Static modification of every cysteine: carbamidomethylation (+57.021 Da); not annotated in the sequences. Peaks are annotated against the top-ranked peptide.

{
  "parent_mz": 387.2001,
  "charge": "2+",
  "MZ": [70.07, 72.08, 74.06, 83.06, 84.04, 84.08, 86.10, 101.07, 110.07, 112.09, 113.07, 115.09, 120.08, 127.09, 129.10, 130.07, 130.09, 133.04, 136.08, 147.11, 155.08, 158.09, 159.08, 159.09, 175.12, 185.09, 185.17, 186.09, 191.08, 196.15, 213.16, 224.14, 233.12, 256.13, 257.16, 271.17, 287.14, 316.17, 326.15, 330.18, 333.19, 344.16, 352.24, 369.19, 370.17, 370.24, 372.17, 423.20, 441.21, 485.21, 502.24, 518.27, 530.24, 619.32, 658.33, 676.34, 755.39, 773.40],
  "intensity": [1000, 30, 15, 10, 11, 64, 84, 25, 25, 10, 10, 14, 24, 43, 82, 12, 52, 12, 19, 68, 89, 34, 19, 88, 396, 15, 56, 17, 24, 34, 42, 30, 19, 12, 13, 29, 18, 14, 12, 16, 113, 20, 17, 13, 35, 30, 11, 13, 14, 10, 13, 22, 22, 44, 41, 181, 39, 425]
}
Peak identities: y1 +K 147.11; y2 +W 333.19; y4 +GQ 518.27; y5 +T 619.32; y6 +G 676.34; b2 +PG 155.08; b3 +T 256.13; b5 +GQ 441.21; y1-H2O 129.10; y1-NH3 130.09; y2-NH3 316.17; y6-H2O 658.33; b5-H2O 423.20; a2 127.09; p 773.40; GQ-CO internal 158.09; GT internal 159.08; GQ internal 186.09; TGQ internal 287.14; GTGQ internal 344.16; GQW internal 372.17; imm. P 70.07; imm. T 74.06; imm. Q-NH3 84.04; imm. K-NH3 84.08; imm. Q 101.07; imm. W 159.09
Sequences that fit:
* PGTGQWK (near certain, 98%)
PTMs: none
Precursor error: -1.5 ppm
Intensity explained: 69%
Bonds covered: 5 of 6
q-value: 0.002
Protein match: Small ribosomal subunit protein uS9 (rpsI, A0ABY3Z4M7)
Residues: 62-68
Neutral mass: 772.386 Da
Order not fixed by the main ion series: G4-Q5

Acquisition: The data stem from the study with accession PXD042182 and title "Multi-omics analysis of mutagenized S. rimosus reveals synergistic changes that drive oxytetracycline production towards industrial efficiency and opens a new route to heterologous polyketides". Sampled organism(s): Streptomyces rimosus subsp. rimosus. Experimental condition: material: cells. Proteins were cut into peptides with trypsin. Instrument used: Q Exactive HF. Note that fragments of known charge are reported as if singly charged.